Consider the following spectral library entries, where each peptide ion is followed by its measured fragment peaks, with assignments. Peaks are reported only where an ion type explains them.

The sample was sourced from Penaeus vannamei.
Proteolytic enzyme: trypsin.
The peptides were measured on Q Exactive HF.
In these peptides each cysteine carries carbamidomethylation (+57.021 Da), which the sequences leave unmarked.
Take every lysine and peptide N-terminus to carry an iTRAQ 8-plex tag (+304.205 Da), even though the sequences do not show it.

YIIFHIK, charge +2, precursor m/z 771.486
110.071	100	Imm-H
136.076	49	Imm-Y
440.275	35	a1
451.315	95	y1
468.273	43	b1
564.400	43	y2
581.358	25	b2
694.440	16	b3
Confidence: 98%

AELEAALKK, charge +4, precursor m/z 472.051
102.055	10	Imm-E
305.209	25	whole tag
376.245	12	b1
442.313	13	y2++
451.315	100	y1
498.852	10	y3++
505.290	26	b2
534.369	9	y4++
569.889	10	y5++
618.373	11	b3
747.415	8	b4
Confidence: 99%

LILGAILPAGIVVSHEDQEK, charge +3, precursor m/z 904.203
110.071	26	Imm-H
169.097	10	internal PA
226.119	40	internal PAG
242.149	17	internal LGA
339.202	22	internal LPAG
355.233	18	internal ILGA
390.299	14	a1
418.294	100	b1
438.271	11	internal PAGIV
451.314	90	y1
531.378	51	b2
545.276	22	y6++
580.356	14	y2
588.794	17	y7++
638.329	9	y8++
644.461	26	b3
691.389	10	y3-NH3
701.484	37	b4
708.420	16	y3
772.521	55	b5
823.446	24	y4
856.953	23	y13++
885.606	55	b6
952.486	21	y5
998.688	72	b7
1089.541	20	y6
1176.574	27	y7
1223.803	17	b10
1275.653	20	y8
1374.698	13	y9
1712.923	23	y13
Confidence: 99%

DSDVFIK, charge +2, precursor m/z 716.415
420.234	82	b1
451.314	100	y1
507.268	10	b2
564.398	18	y2
622.292	74	b3
707.411	9	precursor-H2O++
711.470	15	y3
721.362	39	b4
810.540	15	y4
840.431	10	a5
868.432	52	b5
981.515	27	b6
1012.602	16	y6
Confidence: 98%

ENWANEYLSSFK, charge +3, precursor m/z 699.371
102.055	12	Imm-E
136.075	86	Imm-Y
159.091	100	Imm-W
434.253	10	b1
451.313	91	y1
548.292	10	b2
598.382	14	y2
685.412	11	y3
734.378	11	b3
772.449	21	y4
805.415	16	b4
823.423	28	y11-NH3++
919.448	10	b5
1048.493	26	b6
Confidence: 99%